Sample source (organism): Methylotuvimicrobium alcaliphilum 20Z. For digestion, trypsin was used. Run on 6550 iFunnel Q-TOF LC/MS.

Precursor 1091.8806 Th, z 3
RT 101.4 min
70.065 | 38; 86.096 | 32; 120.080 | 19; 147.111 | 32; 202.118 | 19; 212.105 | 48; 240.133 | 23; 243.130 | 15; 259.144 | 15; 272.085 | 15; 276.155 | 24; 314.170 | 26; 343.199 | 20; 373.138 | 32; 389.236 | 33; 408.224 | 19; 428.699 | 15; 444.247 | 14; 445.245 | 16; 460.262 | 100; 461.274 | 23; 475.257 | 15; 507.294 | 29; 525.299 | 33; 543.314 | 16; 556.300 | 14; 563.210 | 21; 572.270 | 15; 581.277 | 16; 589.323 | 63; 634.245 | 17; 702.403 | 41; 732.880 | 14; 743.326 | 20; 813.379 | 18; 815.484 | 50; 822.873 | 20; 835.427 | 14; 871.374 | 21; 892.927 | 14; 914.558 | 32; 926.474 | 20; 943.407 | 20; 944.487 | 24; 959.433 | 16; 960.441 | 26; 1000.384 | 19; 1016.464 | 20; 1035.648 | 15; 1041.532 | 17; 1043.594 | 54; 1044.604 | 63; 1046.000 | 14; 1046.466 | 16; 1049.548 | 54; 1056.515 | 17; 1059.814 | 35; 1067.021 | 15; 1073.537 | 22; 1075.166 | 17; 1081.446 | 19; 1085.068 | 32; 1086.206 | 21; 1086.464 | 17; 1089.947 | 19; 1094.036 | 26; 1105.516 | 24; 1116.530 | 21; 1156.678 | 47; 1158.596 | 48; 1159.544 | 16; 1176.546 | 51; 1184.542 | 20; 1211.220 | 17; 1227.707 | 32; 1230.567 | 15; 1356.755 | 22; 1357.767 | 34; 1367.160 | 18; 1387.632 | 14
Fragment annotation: 147.111 -> y1 | 276.155 -> y2 | 389.236 -> y3 | 589.323 -> y5 | 702.403 -> y6 | 815.484 -> y7 | 914.558 -> y8 | 1043.594 -> y9 | 1156.678 -> y10 | 1227.707 -> y11 | 1356.755 -> y12 | 1049.548 -> y19++ | 1085.068 -> y20++ | 1158.596 -> y21++ | 343.199 -> b4 | 444.247 -> b5 | 543.314 -> b6 | 1105.516 -> b12 | 1176.546 -> b13 | 1387.632 -> b15 | 835.427 -> y15-NH3++ | 525.299 -> b6-H2O | 1086.206 -> p-NH3+++ | 212.105 -> PN internal | 314.170 -> EAI internal | 70.065 -> immonium P | 86.096 -> immonium L/I | 120.080 -> immonium F | 1044.604 -> y9 13C | 1357.767 -> y12 13C
Sequences that fit:
  GLATTVGDEGGFAPNLSSNEEAIEVILEAIEK - 99%
Precursor error: -3.1 ppm; Bond coverage: 18 of 31; Source protein: Enolase (eno, G4SXV6); Taxon: Methylotuvimicrobium alcaliphilum; Precursor neutral mass: 3272.620 Da; Stretches of unproven order: G1-T4, G7-G11, P14-N15, L16-E20, E28-A29